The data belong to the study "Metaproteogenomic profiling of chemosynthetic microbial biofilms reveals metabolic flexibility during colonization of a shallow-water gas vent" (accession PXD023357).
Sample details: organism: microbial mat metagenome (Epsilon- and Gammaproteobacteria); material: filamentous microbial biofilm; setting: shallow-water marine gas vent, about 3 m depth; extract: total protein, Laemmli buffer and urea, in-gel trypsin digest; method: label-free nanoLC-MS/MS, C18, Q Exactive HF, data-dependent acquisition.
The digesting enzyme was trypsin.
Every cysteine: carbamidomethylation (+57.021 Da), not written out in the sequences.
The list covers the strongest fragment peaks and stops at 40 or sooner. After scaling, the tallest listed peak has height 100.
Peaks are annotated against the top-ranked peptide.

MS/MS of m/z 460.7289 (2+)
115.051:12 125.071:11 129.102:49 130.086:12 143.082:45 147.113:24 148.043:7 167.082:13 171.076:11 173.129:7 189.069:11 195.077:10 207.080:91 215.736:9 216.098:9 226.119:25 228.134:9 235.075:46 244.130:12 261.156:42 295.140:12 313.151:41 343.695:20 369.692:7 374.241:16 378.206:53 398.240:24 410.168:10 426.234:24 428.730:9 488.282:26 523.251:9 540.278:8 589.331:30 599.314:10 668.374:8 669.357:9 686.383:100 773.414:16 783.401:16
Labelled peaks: y6 (686.383) | a2 (207.080) | y7-H2O++ (378.206) | y1-H2O (129.102) | b2 (235.075) | y2 (261.156) | int. PTN (313.151) | y5 (589.331) | y4 (488.282) | int. PTNI (426.234) | y1 (147.113) | y6++ (343.695) | y3 (374.241) | y7 (773.414) | y2-NH3 (244.130) | int. PTN-H2O (295.140) | y1-NH3 (130.086) | b2-CH4SO (171.076) | int. NI (228.134) | prec-CH4SO++ (428.730) | int. TN (216.098) | y6-NH3 (669.357) | int. PTNIN (540.278) | y6-H2O (668.374)
Peptide: M(+15.99)SPTNINK (confident, 99%)
Molecular formula: C37H65N11O14S | Calculated monoisotopic mass: 919.4433 Da | Error: -0.1 ppm | Matched intensity: 75% | Backbone bonds with an ion: 7 of 7 | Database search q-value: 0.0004 | Measured neutral mass: 919.443 Da | Residues whose order the peaks leave open: none